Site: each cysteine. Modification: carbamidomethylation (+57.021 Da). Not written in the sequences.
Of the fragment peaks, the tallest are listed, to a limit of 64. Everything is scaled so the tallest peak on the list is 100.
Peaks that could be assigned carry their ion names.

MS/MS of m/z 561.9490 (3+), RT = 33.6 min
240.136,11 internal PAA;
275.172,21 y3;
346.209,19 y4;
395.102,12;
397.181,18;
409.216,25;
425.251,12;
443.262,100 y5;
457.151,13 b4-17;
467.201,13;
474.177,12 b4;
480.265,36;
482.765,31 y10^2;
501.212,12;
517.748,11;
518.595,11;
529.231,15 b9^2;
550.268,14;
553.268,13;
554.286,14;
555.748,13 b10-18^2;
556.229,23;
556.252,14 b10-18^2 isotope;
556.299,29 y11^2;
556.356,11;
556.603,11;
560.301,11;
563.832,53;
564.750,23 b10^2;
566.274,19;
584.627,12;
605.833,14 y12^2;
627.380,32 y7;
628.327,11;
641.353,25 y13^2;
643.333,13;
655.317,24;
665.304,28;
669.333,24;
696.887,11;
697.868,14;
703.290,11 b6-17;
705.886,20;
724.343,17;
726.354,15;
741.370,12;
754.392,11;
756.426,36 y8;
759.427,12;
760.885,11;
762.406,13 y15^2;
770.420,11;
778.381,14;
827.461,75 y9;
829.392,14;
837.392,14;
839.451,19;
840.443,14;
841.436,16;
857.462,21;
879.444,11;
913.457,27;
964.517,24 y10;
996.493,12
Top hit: CNQAVFHAEAIPAAGK
How sure: 99%
Mods: only the fixed ones
Formula: C73H114N22O22S
Theoretical neutral mass: 1682.8199 Da
Intensity explained: 42%
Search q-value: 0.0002
Residues whose order the peaks leave open: N2-Q3, A14-K16

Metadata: Sample organism: Adineta vaga. Sample details: material: whole animal soluble protein extract. Digestion enzyme: trypsin. Note that the instrument was timsTOF Pro.